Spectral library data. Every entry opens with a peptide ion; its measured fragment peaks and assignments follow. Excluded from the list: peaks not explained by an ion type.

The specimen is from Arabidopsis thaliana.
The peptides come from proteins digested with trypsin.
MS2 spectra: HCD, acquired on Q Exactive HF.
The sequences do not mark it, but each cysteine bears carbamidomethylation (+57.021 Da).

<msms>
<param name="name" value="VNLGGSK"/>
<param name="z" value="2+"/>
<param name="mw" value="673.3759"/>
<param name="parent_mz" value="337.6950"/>
<mz>129.1023 130.0863 143.1177 145.0607 147.1127 171.1127 186.1237 197.0920 200.1392 202.0823 214.1185 216.1343 228.1342 234.1447 273.1570 285.1545 291.1659 315.1657 330.1772 348.1874 443.2612 461.2713 557.3046 558.2881 575.3143</mz>
<rel_int>47 24 5 4 35 8 10 22 22 4 38 15 22 34 5 4 36 5 9 100 6 59 4 59 46</rel_int>
<ion>"y1-H2O" "y1-NH3" "int(LG-CO)" "int(GS)" "y1" "int(LG)" "a2" "b2-NH3" "int(NL-CO)" "int(GGS)" "b2" "y2-H2O" "int(NL)" "y2" "y3-H2O" "int(NLG)" "y3" "int(LGGS)" "y4-H2O" "y4" "y5-H2O" "y5" "y6-H2O" "y6-NH3" "y6"</ion>
</msms>
Posterior probability: 99%

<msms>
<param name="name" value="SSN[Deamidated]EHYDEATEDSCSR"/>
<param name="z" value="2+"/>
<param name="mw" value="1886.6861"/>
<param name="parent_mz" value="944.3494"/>
<mz>133.0431 136.0758 147.0763 157.0607 158.0924 175.0715 175.1190 217.0819 239.1142 245.0767 245.1241 248.0700 249.0980 262.1508 267.1087 272.0873 273.1343 279.0982 301.1288 332.1071 346.1237 364.1227 382.1351 405.1530 412.1617 416.1567 422.1808 430.1730 469.1661 491.2017 492.1864 509.2138 528.2046 538.1890 545.1993 556.1996 607.2149 624.2397 691.2676 701.2552 719.2628 726.2777 735.2828 753.2822 790.8026 799.8020 816.2786 834.2877 836.3124 854.3310 857.3184 900.8406 925.3660 935.3452 963.3323 1034.3719 1036.3962 1054.4093 1151.4218 1169.4369 1314.4866 1315.4774 1332.5006 1379.4778 1469.5624</mz>
<rel_int>4 4 5 4 6 4 20 13 3 6 8 5 27 18 40 3 26 3 30 4 3 4 21 7 3 13 8 9 3 4 9 100 27 20 15 37 4 26 14 6 14 7 36 19 5 7 5 12 3 35 9 3 45 12 8 6 13 49 7 82 5 6 81 3 12</rel_int>
<ion>"C(cam) immonium" "Y immonium" "a2" "b2-H2O" "y1-NH3" "b2" "y1" "int(N[Deamidated]E-CO)" "int(EH-CO)" "int(N[Deamidated]E)" "y2-NH3" "int(SC)" "int(EH-H2O)" "y2" "int(EH)" "b3-H2O" "int(HY-CO)" "int(YD)" "int(HY)" "int(SN[Deamidated]E)" "int(TED)" "int(N[Deamidated]EH-H2O)" "int(N[Deamidated]EH)" "y3-NH3" "int(EHY-H2O)" "int(HYD)" "y3" "int(EHY)" "int(SN[Deamidated]EH)" "y4-H2O" "y4-NH3" "y4" "a5" "b5-H2O" "int(N[Deamidated]EHY)" "b5" "y5-NH3" "y5" "a6" "b6-H2O" "b6" "y12-H2O++" "y12++" "y6" "y13-H2O++" "y13++" "b7-H2O" "b7" "y7-H2O" "y7" "y14++" "y15++" "y8" "p-H2O++" "b8" "b9" "y9-H2O" "y9" "y10-H2O" "y10" "y11-H2O" "y11-NH3" "y11" "b12" "y12"</ion>
</msms>
Posterior probability: 99%

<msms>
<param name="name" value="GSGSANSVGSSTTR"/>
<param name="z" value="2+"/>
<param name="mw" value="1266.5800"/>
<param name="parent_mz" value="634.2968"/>
<mz>127.0504 131.0818 141.0659 145.0609 158.0925 159.0766 175.1193 184.0719 186.0874 198.0875 202.0824 214.0823 216.0987 232.0928 255.1091 259.1404 261.1198 271.1038 273.1196 276.1670 289.1145 330.1409 342.1413 360.1488 360.1904 377.2142 457.1663 464.2477 543.2151 544.1975 551.2797 590.2905 591.2769 608.3006 689.3600 690.3483 707.3686 776.3909 794.4005 890.4337 891.4202 908.4434 961.4708 962.4598 979.4809 1066.5148 1123.5360</mz>
<rel_int>7 3 3 17 3 5 12 13 4 7 7 6 3 3 5 6 2 9 5 5 5 2 11 3 2 5 3 8 2 2 13 6 7 100 2 2 38 5 44 4 10 41 2 4 17 3 4</rel_int>
<ion>"b2-H2O" "int(SA-CO)" "int(SA-H2O)" "b2" "y1-NH3" "int(SA)" "y1" "b3-H2O" "int(AN)" "int(GSA-H2O)" "b3" "int(SGS-H2O)" "int(GSA)" "int(SGS)" "int(SAN-H2O)" "y2-NH3" "a4" "b4-H2O" "int(SAN)" "y2" "b4" "int(GSAN)" "b5-H2O" "b5" "y3-NH3" "y3" "b6-NH3" "y4" "b7-H2O" "b7-NH3" "y5" "y6-H2O" "y6-NH3" "y6" "y7-H2O" "y7-NH3" "y7" "y8-H2O" "y8" "y9-H2O" "y9-NH3" "y9" "y10-H2O" "y10-NH3" "y10" "y11" "y12"</ion>
</msms>
Posterior probability: 99%